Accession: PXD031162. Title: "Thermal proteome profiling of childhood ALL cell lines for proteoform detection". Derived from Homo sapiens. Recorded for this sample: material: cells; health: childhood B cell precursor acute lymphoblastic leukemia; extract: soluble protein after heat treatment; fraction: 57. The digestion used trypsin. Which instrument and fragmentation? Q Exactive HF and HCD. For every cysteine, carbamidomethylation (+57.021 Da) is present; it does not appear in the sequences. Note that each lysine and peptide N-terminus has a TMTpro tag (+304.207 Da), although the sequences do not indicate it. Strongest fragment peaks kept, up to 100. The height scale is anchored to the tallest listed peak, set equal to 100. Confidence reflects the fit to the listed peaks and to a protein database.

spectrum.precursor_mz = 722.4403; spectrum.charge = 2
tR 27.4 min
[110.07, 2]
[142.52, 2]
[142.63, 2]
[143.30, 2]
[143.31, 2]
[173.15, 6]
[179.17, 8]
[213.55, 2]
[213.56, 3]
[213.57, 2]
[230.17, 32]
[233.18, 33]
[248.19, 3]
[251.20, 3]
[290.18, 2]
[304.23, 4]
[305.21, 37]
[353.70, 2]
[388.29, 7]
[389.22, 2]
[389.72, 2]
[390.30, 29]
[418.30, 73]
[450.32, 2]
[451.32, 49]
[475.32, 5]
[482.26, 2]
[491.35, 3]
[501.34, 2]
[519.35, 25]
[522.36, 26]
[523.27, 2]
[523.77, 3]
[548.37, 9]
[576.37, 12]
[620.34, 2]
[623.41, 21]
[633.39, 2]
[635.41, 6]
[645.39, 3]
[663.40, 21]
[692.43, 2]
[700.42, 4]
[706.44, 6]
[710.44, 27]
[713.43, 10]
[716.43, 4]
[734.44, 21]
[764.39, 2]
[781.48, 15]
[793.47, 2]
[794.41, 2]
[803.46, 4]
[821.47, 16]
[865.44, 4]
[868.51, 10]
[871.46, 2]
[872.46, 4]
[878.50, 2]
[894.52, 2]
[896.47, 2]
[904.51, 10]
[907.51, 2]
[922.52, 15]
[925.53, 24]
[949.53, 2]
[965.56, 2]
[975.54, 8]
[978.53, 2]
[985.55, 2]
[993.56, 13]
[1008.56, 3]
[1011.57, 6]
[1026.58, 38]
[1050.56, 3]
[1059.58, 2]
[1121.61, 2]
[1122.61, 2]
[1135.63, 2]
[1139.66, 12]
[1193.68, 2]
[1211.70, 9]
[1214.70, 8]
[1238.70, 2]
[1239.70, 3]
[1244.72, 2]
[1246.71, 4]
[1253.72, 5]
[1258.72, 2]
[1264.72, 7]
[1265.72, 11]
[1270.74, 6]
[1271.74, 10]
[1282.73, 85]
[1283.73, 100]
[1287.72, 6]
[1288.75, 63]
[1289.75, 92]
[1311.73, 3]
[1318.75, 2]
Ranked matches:
1. LTGSASTAK | almost certain
Theoretical neutral mass: 1442.8590 Da; Precursor mass error: +4.9 ppm; Bond coverage: 8 of 8; Species: Homo sapiens
Peaks accounted for: {"b1": 418.30, "y1": 451.32, "y8": 1026.58, "whole tag": 305.21, "a1": 390.30, "y4": 710.44, "y2": 522.36, "b2": 519.35, "y7": 925.53, "b5": 734.44, "y3": 623.41, "b4": 663.40, "b6": 821.47, "y5": 781.48, "b7": 922.52, "b8": 993.56, "b3": 576.37, "b7-H2O": 904.51, "precursor-H2O^2+": 713.43, "y6": 868.51, "a3": 548.37, "b8-H2O": 975.54, "a4": 635.41, "a5": 706.44, "b5-H2O": 716.43, "b6-H2O": 803.46, "y8-H2O": 1008.56, "a2": 491.35, "b4-H2O": 645.39, "a8": 965.56, "y4-H2O": 692.43, "a7": 894.52, "b2-H2O": 501.34, "a6": 793.47}